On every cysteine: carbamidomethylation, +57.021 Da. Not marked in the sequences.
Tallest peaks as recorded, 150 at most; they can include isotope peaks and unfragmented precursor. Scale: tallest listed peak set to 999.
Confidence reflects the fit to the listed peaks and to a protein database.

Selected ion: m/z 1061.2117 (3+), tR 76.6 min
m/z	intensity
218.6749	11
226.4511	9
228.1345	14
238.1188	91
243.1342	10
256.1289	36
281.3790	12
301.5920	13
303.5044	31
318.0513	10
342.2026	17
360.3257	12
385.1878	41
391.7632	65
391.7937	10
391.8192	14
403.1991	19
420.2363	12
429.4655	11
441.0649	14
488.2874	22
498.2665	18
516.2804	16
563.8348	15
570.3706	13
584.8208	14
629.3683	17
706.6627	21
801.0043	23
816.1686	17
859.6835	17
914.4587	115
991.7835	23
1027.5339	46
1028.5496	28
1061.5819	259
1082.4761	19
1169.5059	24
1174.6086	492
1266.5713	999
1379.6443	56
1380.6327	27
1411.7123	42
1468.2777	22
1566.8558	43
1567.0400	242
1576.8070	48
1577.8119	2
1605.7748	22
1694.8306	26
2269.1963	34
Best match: REVTLEADLFPGTFILIPSTYNSNQEAR (0.90)
Molecular formula: C142H221N37O46
Calculated monoisotopic mass: 3180.6091 Da
Backbone bonds with an ion: 8 of 27
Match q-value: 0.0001
Taxon: Schistosoma mansoni
Observed mass: 3180.613 Da
Order not fixed by the main ion series: R1-D8, P11-F14, T20-R28
Peak labels:
1082.4761,y9
1169.5059,y10
1266.5713,y11
1379.6443,y12
914.4587,b8
1027.5339,b9
1174.6086,b10
1576.8070,b14
1411.7123,b13-H2O
238.1188,int. PGT-H2O
243.1342,int. LE
256.1289,int. PGT
403.1991,int. FPGT
516.2804,int. PGTFI
1577.8119,b14 isotope

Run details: The material is from Schistosoma mansoni. The sample: material: esophageal fragment; time: adult, 45 days after mouse infection. Peptides were generated by digestion with trypsin.